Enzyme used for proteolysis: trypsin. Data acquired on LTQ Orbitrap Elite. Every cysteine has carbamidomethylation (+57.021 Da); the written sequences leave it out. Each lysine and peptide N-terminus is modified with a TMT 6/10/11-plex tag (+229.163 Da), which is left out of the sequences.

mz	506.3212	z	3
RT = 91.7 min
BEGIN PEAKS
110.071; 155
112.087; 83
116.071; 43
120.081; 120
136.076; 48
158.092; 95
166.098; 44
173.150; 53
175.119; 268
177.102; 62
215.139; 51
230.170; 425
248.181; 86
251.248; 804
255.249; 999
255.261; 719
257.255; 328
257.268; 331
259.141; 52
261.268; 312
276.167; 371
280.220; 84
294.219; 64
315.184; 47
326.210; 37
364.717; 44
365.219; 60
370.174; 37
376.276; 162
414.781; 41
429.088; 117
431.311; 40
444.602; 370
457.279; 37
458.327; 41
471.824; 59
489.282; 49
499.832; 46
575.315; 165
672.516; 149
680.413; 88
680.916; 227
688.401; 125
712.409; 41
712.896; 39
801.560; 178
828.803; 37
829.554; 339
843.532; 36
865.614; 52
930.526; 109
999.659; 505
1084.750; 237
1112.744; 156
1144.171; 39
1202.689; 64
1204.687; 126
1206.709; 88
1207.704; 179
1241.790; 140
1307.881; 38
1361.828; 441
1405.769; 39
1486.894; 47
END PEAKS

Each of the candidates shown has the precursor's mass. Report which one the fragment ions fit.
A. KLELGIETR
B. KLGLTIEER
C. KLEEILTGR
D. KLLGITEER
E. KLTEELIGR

The answer is A, KLELGIETR. Matched fragment ions of the b and y series: 11 for A, 4 for B, 5 for C, 4 for D and 4 for E.

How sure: confident, 99%
Fragment matches:
ion	m/z
imm. R-NH3	112.087
y1-NH3	158.092
y1	175.119
whole tag	230.170
y2-NH3	259.141
y2	276.167
b1++	294.219
b4++	471.824
y5	575.315
a2	672.516
y6	688.401
a3	801.560
b3	829.554
y8	930.526
b5	999.659
a6	1084.750
b6	1112.744
b7	1241.790